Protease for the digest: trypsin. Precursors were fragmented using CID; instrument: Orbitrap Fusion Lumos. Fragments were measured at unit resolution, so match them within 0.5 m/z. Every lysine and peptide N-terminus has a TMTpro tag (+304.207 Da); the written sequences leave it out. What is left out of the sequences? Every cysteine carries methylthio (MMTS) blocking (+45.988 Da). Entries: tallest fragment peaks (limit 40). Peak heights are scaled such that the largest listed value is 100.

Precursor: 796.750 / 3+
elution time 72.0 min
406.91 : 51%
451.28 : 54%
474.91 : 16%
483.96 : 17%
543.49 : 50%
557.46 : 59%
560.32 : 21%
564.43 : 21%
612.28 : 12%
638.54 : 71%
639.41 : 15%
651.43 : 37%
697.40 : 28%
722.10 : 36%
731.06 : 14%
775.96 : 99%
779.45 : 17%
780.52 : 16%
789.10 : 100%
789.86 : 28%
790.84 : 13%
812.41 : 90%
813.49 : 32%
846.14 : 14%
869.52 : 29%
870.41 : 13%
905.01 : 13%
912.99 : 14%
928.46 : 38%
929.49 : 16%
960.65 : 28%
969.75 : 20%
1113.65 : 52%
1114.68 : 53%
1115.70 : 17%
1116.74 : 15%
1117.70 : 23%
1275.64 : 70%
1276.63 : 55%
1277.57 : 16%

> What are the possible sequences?
AALHDPGFPSYCQSLK (99%)

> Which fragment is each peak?
789.10 y11^2 | 812.41 b5 | 638.54 y8^2 | 1275.64 y8 | 557.46 b8^2 | 1276.63 y8 iso1 | 451.28 y1 | 1113.65 b8 | 406.91 b5^2 | 928.46 y5 | 651.43 y3 | 813.49 b5 iso1 | 869.52 b13^2 | 697.40 b4 | 960.65 b15-H2O^2 | 564.43 y2 | 560.32 b3 | 969.75 b15^2 | 779.45 y4 | 483.96 b7^2 | 929.49 y5 iso1 | 731.06 b11^2 | 912.99 b14^2

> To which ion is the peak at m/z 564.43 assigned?
m/z 564.43 is assigned as y2, that is, the last 2 residues (LK), charge 1+.

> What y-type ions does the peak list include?
y1, y2, y3, y4, y5, y8 and y11.